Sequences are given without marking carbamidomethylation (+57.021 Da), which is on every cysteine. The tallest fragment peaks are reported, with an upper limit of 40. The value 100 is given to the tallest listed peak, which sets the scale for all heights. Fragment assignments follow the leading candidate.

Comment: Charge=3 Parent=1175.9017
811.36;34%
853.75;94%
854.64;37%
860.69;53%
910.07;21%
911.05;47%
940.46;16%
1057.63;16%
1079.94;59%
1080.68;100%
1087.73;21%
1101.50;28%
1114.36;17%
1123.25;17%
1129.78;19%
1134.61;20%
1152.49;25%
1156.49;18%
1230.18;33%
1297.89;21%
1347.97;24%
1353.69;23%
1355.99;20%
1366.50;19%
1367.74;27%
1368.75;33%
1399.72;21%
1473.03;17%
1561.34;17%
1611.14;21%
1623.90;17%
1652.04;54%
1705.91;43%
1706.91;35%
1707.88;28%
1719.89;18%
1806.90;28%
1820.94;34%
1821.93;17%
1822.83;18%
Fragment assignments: y15 1705.91, y15++ 853.75, y16++ 910.07, y19++ 1079.94, y29+++ 1101.50, y30++ 1719.89, b7 811.36, b8 940.46, b12 1367.74, b16 1820.94, b16++ 911.05, y15 isotope 1706.91, b16 isotope 1821.93
Call: SHCIAE(+14.02)VEKDAIPENLPPLTADFAEDKDVCK
Reliability: very low, 25%
Lower-ranked matches: SHCIAEVE(+14.02)KDAIPENLPPLTADFAEDKDVCK, very low, 10%
Neutral mass: 3524.683 Da

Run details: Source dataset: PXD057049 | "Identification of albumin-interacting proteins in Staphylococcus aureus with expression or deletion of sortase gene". The sample analysed here came from Staphylococcus aureus. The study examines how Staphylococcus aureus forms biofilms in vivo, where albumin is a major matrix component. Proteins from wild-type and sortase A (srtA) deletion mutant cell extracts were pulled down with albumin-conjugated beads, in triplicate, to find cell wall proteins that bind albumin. Conditions of this sample: genotype: srtA deletion; treatment: albumin bait; extract: albumin pull-down. Proteins were subjected to digestion with trypsin. Acquisition details: instrument LTQ Orbitrap Elite, fragmentation CID. Fragment masses are of low resolution, good to about 0.5 m/z.